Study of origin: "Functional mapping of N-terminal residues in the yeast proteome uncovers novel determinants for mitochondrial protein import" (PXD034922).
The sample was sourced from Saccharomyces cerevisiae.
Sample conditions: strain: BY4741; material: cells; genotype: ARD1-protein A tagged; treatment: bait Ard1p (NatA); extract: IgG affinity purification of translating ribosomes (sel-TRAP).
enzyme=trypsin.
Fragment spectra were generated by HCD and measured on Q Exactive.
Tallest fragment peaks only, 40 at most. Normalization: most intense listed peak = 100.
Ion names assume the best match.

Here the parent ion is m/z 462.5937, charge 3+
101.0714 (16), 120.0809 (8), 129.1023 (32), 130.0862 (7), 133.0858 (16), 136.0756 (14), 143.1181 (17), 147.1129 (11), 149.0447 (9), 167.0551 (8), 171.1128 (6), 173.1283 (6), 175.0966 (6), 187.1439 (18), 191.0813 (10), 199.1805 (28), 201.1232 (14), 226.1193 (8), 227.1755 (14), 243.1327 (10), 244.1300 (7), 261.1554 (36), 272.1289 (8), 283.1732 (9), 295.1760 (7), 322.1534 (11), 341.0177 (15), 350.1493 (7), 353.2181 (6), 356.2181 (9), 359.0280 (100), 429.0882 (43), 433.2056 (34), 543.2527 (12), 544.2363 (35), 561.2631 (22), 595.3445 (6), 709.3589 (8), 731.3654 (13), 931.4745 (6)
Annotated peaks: y1 (147.11); y2 (261.16); y4 (433.21); y5 (561.26); y7 (731.37); b2 (227.18); b3 (356.22); y1-H2O (129.10); y1-NH3 (130.09); y2-NH3 (244.13); y5-H2O (543.25); y5-NH3 (544.24); y5-H2O^2 (272.13); a2 (199.18); immonium Q (101.07)
Match: LLEVSLGIQGDNK
Posterior probability: 0.99
Monoisotopic mass: 1384.7562 Da; Precursor error: +2.2 ppm; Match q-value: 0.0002; Protein match: N-terminal acetyltransferase A complex subunit NAT1 (NAT1, P12945); Position in protein: 280-292; Taxon: Saccharomyces cerevisiae; Neutral mass: 1384.759 Da